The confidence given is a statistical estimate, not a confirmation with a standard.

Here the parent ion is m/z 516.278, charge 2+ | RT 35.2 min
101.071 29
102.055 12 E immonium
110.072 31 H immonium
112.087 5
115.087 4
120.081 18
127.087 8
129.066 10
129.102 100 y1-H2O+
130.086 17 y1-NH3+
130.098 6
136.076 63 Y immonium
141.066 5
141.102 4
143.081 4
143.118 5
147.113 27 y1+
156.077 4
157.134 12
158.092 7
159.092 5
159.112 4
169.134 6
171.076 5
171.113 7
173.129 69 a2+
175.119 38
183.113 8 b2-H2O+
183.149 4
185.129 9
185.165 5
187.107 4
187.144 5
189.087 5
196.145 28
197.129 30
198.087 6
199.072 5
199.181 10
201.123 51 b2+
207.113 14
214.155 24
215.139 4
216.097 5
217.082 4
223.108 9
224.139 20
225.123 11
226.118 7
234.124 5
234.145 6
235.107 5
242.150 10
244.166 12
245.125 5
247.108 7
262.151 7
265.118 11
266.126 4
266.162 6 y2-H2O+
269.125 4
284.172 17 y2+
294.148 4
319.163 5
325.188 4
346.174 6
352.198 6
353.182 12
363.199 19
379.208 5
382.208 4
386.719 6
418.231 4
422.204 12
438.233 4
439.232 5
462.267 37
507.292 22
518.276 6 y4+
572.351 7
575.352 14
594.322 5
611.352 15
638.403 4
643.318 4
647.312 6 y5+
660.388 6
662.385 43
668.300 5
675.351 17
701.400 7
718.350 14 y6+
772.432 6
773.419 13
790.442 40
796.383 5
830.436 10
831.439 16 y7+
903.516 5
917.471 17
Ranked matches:
1. SLLAEAYHK | 0.99
Modified residues: none | Molecular formula: C47H74N12O14 | Calculated mass: 1030.5447 Da | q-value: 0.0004 | From protein: Not1, isoform H (Not1, A0A0B4LEZ3) | Position in protein: 1284-1292 | Precursor neutral mass: 1030.541 Da

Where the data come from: Taxon: Drosophila melanogaster. Digestion protease: trypsin. Acquisition details: instrument Q Exactive, fragmentation HCD.